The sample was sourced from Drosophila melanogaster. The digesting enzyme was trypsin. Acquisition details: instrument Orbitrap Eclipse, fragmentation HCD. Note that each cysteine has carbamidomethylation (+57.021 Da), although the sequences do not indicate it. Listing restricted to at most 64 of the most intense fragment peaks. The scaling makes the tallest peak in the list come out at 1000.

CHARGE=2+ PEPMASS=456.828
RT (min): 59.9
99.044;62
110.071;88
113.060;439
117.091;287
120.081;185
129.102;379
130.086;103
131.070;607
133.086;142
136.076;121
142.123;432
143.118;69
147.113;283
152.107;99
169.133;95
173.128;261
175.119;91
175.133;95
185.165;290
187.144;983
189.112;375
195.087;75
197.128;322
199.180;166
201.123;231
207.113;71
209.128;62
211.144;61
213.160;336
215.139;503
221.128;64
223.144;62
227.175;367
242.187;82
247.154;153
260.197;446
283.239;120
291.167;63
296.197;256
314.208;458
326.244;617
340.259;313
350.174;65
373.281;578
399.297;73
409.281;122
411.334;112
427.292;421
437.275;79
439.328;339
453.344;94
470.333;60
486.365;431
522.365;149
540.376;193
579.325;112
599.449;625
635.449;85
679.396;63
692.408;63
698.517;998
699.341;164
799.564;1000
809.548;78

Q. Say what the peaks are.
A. 147.113: y1 | 260.197: y2 | 373.281: y3 | 486.365: y4 | 599.449: y5 | 698.517: y6 | 799.564: y7 | 215.139: b2 | 314.208: b3 | 427.292: b4 | 540.376: b5 | 129.102: y1-H2O | 130.086: y1-NH3 | 242.187: y2-H2O | 197.128: b2-H2O | 296.197: b3-H2O | 409.281: b4-H2O | 522.365: b5-H2O | 635.449: b6-H2O | 187.144: a2 | 399.297: a4 | 173.128: internal TV-CO | 185.165: internal VL-CO | 199.180: internal LI-CO | 201.123: internal TV | 213.160: internal VL | 227.175: internal LI | 326.244: internal VLI | 340.259: internal LIL | 439.328: internal VLIL | 453.344: internal LILL

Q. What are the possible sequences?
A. ITVLILLK 0.99